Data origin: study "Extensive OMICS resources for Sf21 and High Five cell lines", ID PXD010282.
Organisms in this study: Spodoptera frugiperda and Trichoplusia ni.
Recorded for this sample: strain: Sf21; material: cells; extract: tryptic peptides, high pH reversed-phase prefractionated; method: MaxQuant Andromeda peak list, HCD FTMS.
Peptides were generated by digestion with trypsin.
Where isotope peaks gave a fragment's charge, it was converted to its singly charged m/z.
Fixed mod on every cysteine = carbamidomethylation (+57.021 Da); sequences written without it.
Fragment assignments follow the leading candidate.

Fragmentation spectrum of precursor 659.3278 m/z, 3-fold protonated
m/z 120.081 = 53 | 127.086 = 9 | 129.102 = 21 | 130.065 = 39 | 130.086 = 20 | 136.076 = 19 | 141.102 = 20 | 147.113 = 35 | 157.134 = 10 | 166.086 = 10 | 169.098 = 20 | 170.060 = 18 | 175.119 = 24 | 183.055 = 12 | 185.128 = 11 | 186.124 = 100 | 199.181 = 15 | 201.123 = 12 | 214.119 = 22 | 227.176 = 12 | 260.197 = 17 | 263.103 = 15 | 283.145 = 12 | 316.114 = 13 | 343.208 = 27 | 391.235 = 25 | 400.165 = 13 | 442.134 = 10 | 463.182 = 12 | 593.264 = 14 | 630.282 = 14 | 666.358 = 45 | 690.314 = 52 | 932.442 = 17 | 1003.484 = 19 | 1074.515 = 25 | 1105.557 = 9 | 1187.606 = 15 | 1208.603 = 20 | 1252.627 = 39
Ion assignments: 175.119 (y1 +R), 343.208 (y3 +PA), 593.264 (y5 +PE(al)), 690.314 (y6 +P), 932.442 (y8 +LE), 1003.484 (y9 +A), 1074.515 (y10 +A), 1187.606 (y11 +L), 214.119 (b2 +NV), 186.124 (a2), 141.102 (internal PA-CO), 157.134 (internal AI-CO), 169.098 (internal PA), 185.128 (internal AI), 199.181 (internal IL-CO), 227.176 (internal IL), 263.103 (internal FD), 316.114 (internal DEA), 463.182 (internal FDEA), 120.081 (F immonium)
Candidates, best first:
1. NVFDEAILAALEPPEPAR plus an aluminium ion in place of three protons (+23.958 Da), site not determined (90%)